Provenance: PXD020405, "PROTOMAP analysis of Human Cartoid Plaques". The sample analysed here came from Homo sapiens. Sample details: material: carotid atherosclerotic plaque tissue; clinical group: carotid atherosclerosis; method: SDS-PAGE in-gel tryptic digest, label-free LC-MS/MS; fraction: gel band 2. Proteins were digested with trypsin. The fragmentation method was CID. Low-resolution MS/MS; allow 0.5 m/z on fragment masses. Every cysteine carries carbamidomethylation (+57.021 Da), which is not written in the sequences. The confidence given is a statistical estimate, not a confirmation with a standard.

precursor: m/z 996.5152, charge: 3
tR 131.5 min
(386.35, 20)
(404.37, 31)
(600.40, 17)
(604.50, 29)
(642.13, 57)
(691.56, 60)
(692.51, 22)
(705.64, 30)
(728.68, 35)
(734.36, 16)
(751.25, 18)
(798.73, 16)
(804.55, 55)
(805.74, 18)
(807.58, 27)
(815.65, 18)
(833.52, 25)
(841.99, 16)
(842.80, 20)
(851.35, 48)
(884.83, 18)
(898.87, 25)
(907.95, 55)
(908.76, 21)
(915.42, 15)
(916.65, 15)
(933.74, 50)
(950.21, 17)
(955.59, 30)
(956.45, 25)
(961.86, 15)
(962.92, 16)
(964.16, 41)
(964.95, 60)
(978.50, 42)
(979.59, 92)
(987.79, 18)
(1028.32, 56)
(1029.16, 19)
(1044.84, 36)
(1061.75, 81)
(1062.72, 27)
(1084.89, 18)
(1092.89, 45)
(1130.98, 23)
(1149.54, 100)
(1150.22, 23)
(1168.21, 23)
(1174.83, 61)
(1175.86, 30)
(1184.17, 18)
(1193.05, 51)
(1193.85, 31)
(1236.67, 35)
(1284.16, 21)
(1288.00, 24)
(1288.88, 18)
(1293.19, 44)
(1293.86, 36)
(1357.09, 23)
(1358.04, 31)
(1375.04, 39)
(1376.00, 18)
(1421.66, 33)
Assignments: 404.37 (y3+), 604.50 (y5+), 691.56 (y6+), 804.55 (y7+), 933.74 (y8+), 1061.75 (y9+), 1174.83 (y10+), 1288.00 (y11+), 1375.04 (y12+), 1130.98 (y21++), 600.40 (b5+), 728.68 (b6+), 642.13 (b12++), 751.25 (b14++), 851.35 (b16++), 907.95 (b17++), 964.16 (b18++), 1028.32 (b19++), 1092.89 (b20++), 1149.54 (b21++), 1193.05 (b22++), 1357.09 (b25++), 1421.66 (b26++), 386.35 (y3-H2O+), 916.65 (y8-NH3+), 798.73 (b15-H2O++), 898.87 (b17-H2O++), 807.58 (b15++ or b7-H2O+), 692.51 (y6+ 13C), 805.74 (y7+ 13C), 1062.72 (y9+ 13C), 1175.86 (y10+ 13C), 1288.88 (y11+ 13C), 1376.00 (y12+ 13C)
Leading candidate: RLESNKPAGDVDMSLSLLQEISSLQEK (prob. 99%)
Theoretical neutral mass: 2986.5281 Da
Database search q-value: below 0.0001
From protein: CAP-Gly domain-containing linker protein 1 (CLIP1, P30622)
Protein positions: 532-558
Species: Homo sapiens
Observed mass: 2986.524 Da
Order not fixed by the main ion series: R1-N5, P7-D12, M13-S14, S23-L24